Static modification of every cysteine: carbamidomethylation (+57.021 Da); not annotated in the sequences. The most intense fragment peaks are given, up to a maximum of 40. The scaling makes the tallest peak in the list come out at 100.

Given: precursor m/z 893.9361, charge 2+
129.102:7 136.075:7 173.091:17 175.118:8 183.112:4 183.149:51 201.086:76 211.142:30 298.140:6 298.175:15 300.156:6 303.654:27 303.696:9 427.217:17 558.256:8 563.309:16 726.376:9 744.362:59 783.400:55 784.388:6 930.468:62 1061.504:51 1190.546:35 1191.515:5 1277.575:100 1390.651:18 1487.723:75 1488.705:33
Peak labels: 136.075 Imm-Y, 173.091 a2, 175.118 y1, 183.149 int PL-28, 201.086 b2, 211.142 int PL, 298.175 int PLS, 300.156 b3, 427.217 int PLSE, 558.256 int PLSEM, 563.309 y5, 726.376 b7, 744.362 y13(2+), 783.400 y7, 930.468 y8, 1061.504 b10, 1190.546 y10, 1277.575 y11, 1390.651 y12, 1487.723 y13
Sequences that fit: {"AEVPLSEMFGYSTSLR": "almost certain"}
Modified residues: none
Theoretical neutral mass: 1785.8607 Da
Precursor error: -1.7 ppm
Intensity explained: 88%
Bonds covered: 11 of 15
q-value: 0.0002
Observed mass: 1785.858 Da

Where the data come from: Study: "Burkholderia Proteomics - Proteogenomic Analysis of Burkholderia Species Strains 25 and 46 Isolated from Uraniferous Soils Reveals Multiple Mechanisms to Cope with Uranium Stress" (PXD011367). Species of origin: Burkholderia sp. H5.7(2011). Sample conditions: strain: SRS-46; genome: SAMN08567954; material: cells; treatment: uranyl nitrate; dose: 1000 µM uranium; time: 1 day; medium: 4 M medium with 0.04% yeast extract. The proteins underwent trypsin digestion. Mass spectrometer used: Q Exactive.